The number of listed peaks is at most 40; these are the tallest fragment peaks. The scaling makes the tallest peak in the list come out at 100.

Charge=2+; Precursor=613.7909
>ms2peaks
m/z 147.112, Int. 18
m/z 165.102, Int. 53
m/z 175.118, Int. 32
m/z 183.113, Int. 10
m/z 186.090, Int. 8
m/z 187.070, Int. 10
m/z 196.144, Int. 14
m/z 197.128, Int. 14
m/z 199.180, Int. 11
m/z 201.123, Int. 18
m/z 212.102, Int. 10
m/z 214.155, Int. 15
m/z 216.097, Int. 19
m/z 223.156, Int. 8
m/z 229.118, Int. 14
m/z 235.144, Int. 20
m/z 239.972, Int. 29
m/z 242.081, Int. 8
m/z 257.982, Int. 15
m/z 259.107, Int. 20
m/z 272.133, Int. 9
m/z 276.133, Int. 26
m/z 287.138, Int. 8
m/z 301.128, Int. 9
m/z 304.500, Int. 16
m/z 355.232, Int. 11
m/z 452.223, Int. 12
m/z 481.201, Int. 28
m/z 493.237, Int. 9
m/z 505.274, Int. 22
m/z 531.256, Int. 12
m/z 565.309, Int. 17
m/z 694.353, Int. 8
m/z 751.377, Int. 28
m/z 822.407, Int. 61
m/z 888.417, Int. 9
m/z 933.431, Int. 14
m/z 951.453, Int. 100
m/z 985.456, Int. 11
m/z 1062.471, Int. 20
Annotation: y8 = 951.45 | y7 = 822.41 | y1 = 175.12 | y6 = 751.38 | b2 = 276.13 | y9-17 = 1062.47 | b2-17 = 259.11 | y4 = 565.31 | y8-18 = 933.43 | y3 = 452.22 | y9-18^2 = 531.26 | internal GE = 187.07 | y2-17 = 272.13 | y5 = 694.35
Matches:
1. FQEAGELYNR (confident, 99%)
Formula: C54H79N15O18
Monoisotopic mass: 1225.5728 Da
Matched intensity: 48%
Bond coverage: 7 of 9
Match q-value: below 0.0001
Protein match: Protein RRP5 homolog (PDCD11, Q14690)
Protein's organism: Homo sapiens
Order taken from the database: F1-Q2, Y8-N9

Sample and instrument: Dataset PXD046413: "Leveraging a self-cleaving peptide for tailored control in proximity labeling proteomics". The biological material was derived from Homo sapiens. Experimental condition: material: cells; extract: streptavidin pull-down of biotinylated proteins. The digestion used trypsin. MS/MS acquired on Q Exactive HF. Processing: isotope clusters collapsed and converted to charge 1; other peaks left as measured.